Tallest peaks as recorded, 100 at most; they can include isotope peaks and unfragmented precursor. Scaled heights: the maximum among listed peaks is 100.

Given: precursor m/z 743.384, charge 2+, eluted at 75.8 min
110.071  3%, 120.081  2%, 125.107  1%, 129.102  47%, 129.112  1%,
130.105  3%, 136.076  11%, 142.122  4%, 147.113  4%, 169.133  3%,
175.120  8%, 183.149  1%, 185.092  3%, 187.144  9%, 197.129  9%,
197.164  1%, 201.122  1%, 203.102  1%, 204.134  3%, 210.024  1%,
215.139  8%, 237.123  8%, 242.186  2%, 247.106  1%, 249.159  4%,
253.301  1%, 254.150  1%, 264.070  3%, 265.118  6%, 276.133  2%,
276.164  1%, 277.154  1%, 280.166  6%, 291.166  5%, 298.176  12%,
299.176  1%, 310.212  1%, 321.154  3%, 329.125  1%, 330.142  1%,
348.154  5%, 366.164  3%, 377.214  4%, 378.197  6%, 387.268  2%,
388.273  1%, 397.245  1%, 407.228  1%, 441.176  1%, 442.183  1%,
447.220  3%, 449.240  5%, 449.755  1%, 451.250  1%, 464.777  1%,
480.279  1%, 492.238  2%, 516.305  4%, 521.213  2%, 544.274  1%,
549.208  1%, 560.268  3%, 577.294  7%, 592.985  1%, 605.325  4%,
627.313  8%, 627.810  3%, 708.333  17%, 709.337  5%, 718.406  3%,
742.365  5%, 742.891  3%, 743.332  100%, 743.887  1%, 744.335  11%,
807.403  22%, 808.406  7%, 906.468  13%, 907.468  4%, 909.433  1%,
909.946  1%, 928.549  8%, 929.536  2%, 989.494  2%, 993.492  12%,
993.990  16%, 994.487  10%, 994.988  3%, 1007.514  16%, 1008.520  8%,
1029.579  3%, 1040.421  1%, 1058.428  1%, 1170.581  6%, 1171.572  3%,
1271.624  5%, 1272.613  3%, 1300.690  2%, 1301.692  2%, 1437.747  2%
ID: LTTYTVVMQASSGK [99%]
Modified residues: none
Share of listed intensity explained: 48%
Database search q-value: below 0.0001
Organism: Nematostella vectensis
Precursor neutral mass: 1484.753 Da
Order not shown by the fragments: L1-T2, Q9-A10
Peak assignments: 129.102 (y1-H2O); 130.105 (y1-H2O 13C); 136.076 (imm Y); 147.113 (y1); 185.092 (int. TT-H2O); 187.144 (a2); 197.129 (b2-H2O); 201.122 (int. TV); 203.102 (int. TT); 204.134 (y2); 215.139 (b2); 237.123 (int. TY-CO); 247.106 (int. TY-H2O); 265.118 (int. TY); 291.166 (y3); 298.176 (b3-H2O); 348.154 (int. TTY-H2O); 366.164 (int. TTY); 378.197 (y4); 560.268 (y6-NH3); 577.294 (y6); 627.313 (y12-H2O++); 627.810 (y12-H2O++ 13C); 708.333 (y7); 709.337 (y7 13C); 807.403 (y8); 808.406 (y8 13C); 906.468 (y9); 907.468 (y9 13C); 1007.514 (y10); 1008.520 (y10 13C); 1170.581 (y11); 1271.624 (y12)

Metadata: The sample comes from Nematostella vectensis. Proteolysis: trypsin. The instrument was Q Exactive, and the fragmentation method was HCD.